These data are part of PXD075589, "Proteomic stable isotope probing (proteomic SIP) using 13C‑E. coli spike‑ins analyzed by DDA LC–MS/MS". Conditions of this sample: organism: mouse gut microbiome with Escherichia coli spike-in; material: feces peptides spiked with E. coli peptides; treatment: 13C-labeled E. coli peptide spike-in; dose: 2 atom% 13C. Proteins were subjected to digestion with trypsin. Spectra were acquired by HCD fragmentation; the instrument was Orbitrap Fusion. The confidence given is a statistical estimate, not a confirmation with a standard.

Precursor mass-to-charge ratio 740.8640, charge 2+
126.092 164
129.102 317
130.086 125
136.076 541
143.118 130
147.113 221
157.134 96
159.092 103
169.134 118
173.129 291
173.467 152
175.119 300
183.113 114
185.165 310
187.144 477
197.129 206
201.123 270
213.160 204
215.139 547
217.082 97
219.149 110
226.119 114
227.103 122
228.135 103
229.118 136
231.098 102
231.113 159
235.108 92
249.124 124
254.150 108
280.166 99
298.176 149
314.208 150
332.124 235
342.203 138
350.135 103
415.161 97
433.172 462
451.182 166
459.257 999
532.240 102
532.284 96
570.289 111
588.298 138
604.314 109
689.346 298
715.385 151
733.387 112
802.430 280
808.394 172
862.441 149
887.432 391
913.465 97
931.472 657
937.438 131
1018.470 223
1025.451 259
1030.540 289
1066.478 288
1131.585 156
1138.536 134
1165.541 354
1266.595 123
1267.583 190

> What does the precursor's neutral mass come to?
1479.713 Da; that is (m/z − 1.00728) times 2.

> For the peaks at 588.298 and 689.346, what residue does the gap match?
A difference of 101.048 is observed; it matches threonine (T), residue mass 101.048.

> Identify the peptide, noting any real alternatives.
DSFTVELTEPGSAK
P(correct): 99%

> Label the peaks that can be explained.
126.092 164 unassigned
129.102 317 y1-18
130.086 125 y1-17
136.076 541 unassigned
143.118 130 unassigned
147.113 221 y1
157.134 96 unassigned
159.092 103 unassigned
169.134 118 unassigned
173.129 291 unassigned
173.467 152 unassigned
175.119 300 unassigned
183.113 114 unassigned
185.165 310 unassigned
187.144 477 unassigned
197.129 206 unassigned
201.123 270 y2-17
213.160 204 unassigned
215.139 547 unassigned
217.082 97 unassigned
219.149 110 unassigned
226.119 114 unassigned
227.103 122 unassigned
228.135 103 unassigned
229.118 136 unassigned
231.098 102 unassigned
231.113 159 unassigned
235.108 92 unassigned
249.124 124 unassigned
254.150 108 unassigned
280.166 99 unassigned
298.176 149 unassigned
314.208 150 unassigned
332.124 235 b3-18
342.203 138 int. VEL
350.135 103 b3
415.161 97 unassigned
433.172 462 b4-18
451.182 166 b4
459.257 999 y5
532.240 102 b5-18
532.284 96 unassigned
570.289 111 y6-18
588.298 138 y6
604.314 109 unassigned
689.346 298 y7
715.385 151 unassigned
733.387 112 unassigned
802.430 280 y8
808.394 172 unassigned
862.441 149 unassigned
887.432 391 unassigned
913.465 97 y9-18
931.472 657 y9
937.438 131 unassigned
1018.470 223 unassigned
1025.451 259 unassigned
1030.540 289 y10
1066.478 288 unassigned
1131.585 156 y11
1138.536 134 unassigned
1165.541 354 unassigned
1266.595 123 unassigned
1267.583 190 unassigned

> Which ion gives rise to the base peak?
The peak at m/z 459.257 belongs to y5, i.e. the last 5 residues (PGSAK), charge 1+.